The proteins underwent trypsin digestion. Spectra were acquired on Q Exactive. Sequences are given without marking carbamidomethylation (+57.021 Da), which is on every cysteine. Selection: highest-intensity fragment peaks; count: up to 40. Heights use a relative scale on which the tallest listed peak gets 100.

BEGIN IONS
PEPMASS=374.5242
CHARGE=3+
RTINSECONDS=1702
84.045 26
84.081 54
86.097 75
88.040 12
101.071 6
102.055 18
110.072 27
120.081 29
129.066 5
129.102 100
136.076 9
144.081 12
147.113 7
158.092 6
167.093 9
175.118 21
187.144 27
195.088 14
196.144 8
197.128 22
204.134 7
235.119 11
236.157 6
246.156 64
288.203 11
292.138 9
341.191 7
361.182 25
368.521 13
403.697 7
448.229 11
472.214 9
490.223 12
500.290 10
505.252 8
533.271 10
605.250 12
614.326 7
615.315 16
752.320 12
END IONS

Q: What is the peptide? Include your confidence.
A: QIKFDEDAR [confident]

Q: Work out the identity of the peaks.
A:
- 86.10: imm L/I
- 246.16: y_2
- 84.08: imm K-NH3
- 120.08: imm F
- 84.05: imm E-H2O
- 361.18: y_3
- 175.12: y_1
- 102.06: imm E
- 615.32: b_5-NH3
- 368.52: parent-H2O³⁺
- 490.22: y_4
- 752.32: y_6
- 605.25: y_5
- 88.04: imm D
- 500.29: b_4-NH3
- 472.21: y_4-H2O
- 614.33: b_5-H2O
- 158.09: y_1-NH3
- 101.07: a_1

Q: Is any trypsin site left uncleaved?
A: No cut occurred after K3, so the count is 1.

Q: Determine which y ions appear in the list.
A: y1, y2, y3, y4, y5 and y6.

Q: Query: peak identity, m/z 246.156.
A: mz=246.156; ion=y_2; description=the last 2 residues (AR), charge 1+